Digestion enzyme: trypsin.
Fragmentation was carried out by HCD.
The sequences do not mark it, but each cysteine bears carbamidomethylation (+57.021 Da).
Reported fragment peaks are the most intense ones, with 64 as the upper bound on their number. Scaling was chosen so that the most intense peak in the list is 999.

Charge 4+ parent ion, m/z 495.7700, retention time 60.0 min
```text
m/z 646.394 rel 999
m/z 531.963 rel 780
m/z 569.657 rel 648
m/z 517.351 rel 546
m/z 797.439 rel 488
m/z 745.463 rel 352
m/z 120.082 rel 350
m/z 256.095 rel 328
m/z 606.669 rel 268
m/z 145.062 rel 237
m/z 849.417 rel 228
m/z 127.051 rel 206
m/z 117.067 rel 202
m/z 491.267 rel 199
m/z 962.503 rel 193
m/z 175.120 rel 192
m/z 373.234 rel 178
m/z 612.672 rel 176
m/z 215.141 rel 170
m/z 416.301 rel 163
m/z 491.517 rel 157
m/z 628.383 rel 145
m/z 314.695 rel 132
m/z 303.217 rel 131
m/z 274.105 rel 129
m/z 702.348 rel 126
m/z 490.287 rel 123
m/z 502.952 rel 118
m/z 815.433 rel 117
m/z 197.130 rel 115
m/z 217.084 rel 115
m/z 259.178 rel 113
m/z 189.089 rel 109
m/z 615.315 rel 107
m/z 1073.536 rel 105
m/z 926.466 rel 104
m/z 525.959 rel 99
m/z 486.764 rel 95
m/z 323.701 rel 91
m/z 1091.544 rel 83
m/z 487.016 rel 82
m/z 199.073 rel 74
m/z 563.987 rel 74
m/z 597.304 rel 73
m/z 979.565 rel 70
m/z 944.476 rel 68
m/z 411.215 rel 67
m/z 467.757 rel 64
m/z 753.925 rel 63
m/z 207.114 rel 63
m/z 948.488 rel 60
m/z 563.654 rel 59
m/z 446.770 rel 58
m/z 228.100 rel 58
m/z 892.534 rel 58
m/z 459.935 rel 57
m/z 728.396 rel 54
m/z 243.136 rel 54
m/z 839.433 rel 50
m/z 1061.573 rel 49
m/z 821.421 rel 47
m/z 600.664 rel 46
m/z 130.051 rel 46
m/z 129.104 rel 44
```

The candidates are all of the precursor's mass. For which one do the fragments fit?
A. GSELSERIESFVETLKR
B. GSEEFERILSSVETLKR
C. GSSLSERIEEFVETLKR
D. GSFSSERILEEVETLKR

Answer: A
Matching b and y ions: 23 for A, 14 for B, 14 for C and 13 for D.

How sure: very high, 99%
Assignments: 117.067 = a2+; 120.082 = immonium F; 127.051 = b2-H2O+; 145.062 = b2+; 175.120 = y1+; 189.089 = int SE-CO; 197.130 = int TL-H2O; 199.073 = int SE-H2O; 215.141 = int TL; 217.084 = int SE; 243.136 = int EL; 256.095 = b3-H2O+; 259.178 = y4++; 274.105 = b3+; 303.217 = y2+; 314.695 = y5-H2O++; 323.701 = y5++; 373.234 = y6++; 416.301 = y3+; 446.770 = y7++; 459.935 = y11+++; 490.287 = y8++; 491.267 = prec-H2O++++; 491.517 = prec-NH3++++; 502.952 = y12+++; 517.351 = y4+; 531.963 = y13+++; 569.657 = y14+++; 612.672 = y15+++; 628.383 = y5-H2O+; 646.394 = y5+; 745.463 = y6+; 753.925 = y12++; 797.439 = y13++; 839.433 = b15++; 892.534 = y7+; 979.565 = y8+